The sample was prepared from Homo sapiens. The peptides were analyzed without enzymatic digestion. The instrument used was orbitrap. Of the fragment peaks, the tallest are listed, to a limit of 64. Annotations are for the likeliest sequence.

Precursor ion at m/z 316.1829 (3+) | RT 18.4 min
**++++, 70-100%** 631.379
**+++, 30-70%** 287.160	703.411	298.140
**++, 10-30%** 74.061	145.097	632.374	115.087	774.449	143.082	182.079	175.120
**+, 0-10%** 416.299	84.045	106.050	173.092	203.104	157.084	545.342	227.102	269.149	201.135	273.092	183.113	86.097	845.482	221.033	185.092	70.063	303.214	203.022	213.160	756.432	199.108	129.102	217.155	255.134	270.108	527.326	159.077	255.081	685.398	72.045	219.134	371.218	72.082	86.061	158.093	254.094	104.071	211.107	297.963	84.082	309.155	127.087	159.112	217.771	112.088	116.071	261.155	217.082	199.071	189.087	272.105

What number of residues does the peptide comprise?
Peptide length = 9 residues.

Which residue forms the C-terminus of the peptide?
R = arginine.

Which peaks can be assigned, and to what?
175.120: y1, 303.214: y2, 416.299: y3, 545.342: y4, 632.374: y5, 703.411: y6, 774.449: y7, 845.482: y8, 173.092: b2, 158.093: y1-NH3, 527.326: y4-H2O, 685.398: y6-H2O, 756.432: y7-H2O, 74.061: a1, 145.097: a2, 84.045: immonium E-H2O, 84.082: immonium K-NH3, 86.097: immonium L/I, 112.088: immonium R-NH3

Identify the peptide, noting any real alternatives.
TAAASEIKR
Confidence: secure

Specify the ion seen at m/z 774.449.
The ion y7 gives the peak at m/z 774.449; it corresponds to the last 7 residues (AASEIKR), charge 1+.